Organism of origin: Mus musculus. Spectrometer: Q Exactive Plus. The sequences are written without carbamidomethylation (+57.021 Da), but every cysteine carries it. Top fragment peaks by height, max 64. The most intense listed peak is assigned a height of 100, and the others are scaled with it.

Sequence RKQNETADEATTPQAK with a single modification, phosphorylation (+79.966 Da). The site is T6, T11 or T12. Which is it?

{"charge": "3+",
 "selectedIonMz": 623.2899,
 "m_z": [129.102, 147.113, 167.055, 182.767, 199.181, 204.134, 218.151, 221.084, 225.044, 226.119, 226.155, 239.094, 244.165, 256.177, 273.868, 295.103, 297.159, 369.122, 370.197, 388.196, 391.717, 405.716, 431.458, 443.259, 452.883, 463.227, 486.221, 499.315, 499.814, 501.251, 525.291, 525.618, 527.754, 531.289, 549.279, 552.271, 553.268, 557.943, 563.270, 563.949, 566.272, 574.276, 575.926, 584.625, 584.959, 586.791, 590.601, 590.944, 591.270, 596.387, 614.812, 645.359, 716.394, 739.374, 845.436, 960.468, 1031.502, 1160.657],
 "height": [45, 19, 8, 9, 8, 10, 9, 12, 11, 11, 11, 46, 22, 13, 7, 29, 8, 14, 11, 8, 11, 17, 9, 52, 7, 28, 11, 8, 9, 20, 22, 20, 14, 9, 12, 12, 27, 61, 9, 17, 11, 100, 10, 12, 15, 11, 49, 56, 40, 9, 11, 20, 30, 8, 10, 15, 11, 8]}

Result: site T6, RKQNET[Phospho]ADEATTPQAK. The fragment evidence, y6 at 645.359, y7 at 716.394 and y9 at 960.468, agrees with T6 but not with T11. Modification at T6 explains y6 at 645.359, y7 at 716.394 and y9 at 960.468; modification at T12 does not.

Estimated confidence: firm, 99%
Peak annotations: 147.11 (y1), 218.15 (y2), 443.26 (y4), 645.36 (y6), 716.39 (y7), 845.44 (y8), 960.47 (y9), 1031.50 (y10), 129.10 (y1-H2O), 370.20 (b6-H3PO4++), 405.72 (b7-H3PO4++), 463.23 (b8-H3PO4++), 527.75 (b9-H3PO4++), 563.27 (b10-H3PO4++), 297.16 (PQA internal)